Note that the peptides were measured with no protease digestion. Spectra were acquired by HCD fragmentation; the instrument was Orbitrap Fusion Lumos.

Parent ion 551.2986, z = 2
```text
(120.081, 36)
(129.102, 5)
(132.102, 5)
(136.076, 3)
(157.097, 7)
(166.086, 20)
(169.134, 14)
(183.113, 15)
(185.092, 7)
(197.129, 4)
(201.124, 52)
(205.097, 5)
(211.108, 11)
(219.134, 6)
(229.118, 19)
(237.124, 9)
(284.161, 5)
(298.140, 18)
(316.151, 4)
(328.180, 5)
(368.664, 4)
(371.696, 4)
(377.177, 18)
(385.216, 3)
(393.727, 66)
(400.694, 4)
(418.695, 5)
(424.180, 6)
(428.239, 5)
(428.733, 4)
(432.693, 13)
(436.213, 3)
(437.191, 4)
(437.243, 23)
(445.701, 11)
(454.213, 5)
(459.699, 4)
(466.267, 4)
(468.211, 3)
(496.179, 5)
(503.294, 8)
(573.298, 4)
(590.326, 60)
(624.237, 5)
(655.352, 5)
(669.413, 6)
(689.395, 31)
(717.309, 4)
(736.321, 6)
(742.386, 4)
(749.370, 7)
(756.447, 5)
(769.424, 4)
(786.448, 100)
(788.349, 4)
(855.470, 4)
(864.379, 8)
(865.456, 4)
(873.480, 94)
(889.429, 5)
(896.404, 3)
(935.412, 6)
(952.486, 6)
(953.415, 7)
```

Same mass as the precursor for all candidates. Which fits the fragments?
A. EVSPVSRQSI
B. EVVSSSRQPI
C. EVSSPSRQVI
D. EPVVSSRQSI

A: EVSPVSRQSI.

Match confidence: 0.99
What each peak is: 132.102 (y1 +I), 219.134 (y2 +S), 503.294 (y4 +RQ), 590.326 (y5 +S), 689.395 (y6 +V), 786.448 (y7 +P), 393.727 (y7(2+)), 873.480 (y8 +S), 437.243 (y8(2+)), 229.118 (b2 +EV), 316.151 (b3 +S), 573.298 (y5-17), 769.424 (y7-17), 385.216 (y7-17(2+)), 855.470 (y8-18), 428.239 (y8-18(2+)), 428.733 (y8-17(2+)), 211.108 (b2-18), 298.140 (b3-18), 865.456 (b8-18), 952.486 (b9-18), 201.124 (a2), 157.097 (internal-SP-28), 169.134 (internal-PV-28), 185.092 (internal-SP), 197.129 (internal-PV), 284.161 (internal-VSP), 655.352 (internal-PVSRQS)
Another precursor seems to contribute: FGM[+15.9949]NRNQAF (2+), giving 166.086 (y1), 205.097 (b2), 237.124 (y2), 736.321 (b6), 749.370 (y6), 864.379 (b7), 896.404 (y7), 935.412 (b8)